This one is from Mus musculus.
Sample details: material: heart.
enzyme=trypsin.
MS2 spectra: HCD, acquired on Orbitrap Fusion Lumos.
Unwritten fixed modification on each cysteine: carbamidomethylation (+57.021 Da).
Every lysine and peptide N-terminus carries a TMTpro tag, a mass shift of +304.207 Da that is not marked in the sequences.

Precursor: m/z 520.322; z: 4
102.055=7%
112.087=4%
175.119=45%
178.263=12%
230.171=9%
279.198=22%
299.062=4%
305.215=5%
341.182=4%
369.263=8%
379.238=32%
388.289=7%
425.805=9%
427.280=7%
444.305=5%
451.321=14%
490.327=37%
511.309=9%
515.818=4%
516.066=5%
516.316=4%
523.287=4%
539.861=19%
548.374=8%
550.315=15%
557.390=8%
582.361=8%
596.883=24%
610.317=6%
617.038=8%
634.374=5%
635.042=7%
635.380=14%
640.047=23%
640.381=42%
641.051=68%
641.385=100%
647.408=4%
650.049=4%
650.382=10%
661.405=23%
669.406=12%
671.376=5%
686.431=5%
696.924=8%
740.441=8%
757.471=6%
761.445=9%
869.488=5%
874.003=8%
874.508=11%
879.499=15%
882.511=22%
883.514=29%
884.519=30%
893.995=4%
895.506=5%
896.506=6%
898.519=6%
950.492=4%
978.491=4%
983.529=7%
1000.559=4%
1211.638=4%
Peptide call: KLEVNEAELLRR (confident)
Elemental formula: C79[13C]14H162N22[15N]4O26; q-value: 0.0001; Protein match: Caveolae-associated protein 1 (Cavin1, O54724); Position in protein: 139-150; Stretches of unproven order: L10-R11
Interpreted peaks: 175.12: y1, 490.33: b3^2, 379.24: y6^2, 596.88: b5^2, 661.41: b6^2, 279.20: y4^2, 539.86: b4^2, 550.32: y9^2, 669.41: y5-17, 425.81: b2^2, 761.45: b8^2, 369.26: b1^2, 740.44: y6-17, 696.92: b7^2, 557.39: y4, 427.28: y3-17, 983.53: y8-17, 102.06: imm E, 757.47: y6, 516.07: precursor-17^4, 686.43: y5, 305.22: whole tag, 444.31: y3, 671.38: y11^2, 869.49: y7-17, 1000.56: y8, 112.09: imm R-17, 516.32: precursor-17^4 isotope, 1211.64: y10-17, 515.82: precursor-18^4